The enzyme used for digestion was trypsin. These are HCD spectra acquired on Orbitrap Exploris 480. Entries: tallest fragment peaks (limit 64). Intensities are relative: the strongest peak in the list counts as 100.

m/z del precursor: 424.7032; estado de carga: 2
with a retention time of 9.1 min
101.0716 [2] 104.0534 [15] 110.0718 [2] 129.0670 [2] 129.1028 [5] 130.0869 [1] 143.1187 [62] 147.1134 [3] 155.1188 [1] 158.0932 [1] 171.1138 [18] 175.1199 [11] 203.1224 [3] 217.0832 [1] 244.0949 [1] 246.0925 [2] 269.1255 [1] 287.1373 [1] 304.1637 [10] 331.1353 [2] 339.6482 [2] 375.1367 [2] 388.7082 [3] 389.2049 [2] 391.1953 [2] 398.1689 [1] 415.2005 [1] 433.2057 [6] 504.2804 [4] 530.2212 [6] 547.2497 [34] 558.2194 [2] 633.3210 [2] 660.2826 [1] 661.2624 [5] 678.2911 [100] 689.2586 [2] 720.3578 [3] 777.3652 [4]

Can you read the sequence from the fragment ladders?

The precursor at m/z 424.7032, charge 2+, has a neutral mass of 847.392 Da.

y ions in order from the C-terminus, measured from water plus a proton (19.018):
y1 175.1199: +156.1021 = R
y2 304.1637: +129.0438 = E
y3 433.2057: +129.0420 = E
y4 547.2497: +114.0440 = N
y5 678.2911: +131.0414 = M
y6 777.3652: +99.0741 = V
Delta mass, final y ion to intact peptide (MH+): 71.03 = A

The peptide AVMNEER is the match, with a theoretical mass of 847.386 Da.

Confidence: confident, 99%
Peak assignments:
104.0534,M immonium
143.1187,a2
158.0932,y1-17
171.1138,b2
175.1199,y1
244.0949,NE internal
246.0925,MN internal
287.1373,y2-17
304.1637,y2
331.1353,y5-17^2+
339.6482,y5^2+
375.1367,MNE internal
415.2005,y3-18
433.2057,y3
530.2212,y4-17
547.2497,y4
660.2826,y5-18
661.2624,y5-17
678.2911,y5
777.3652,y6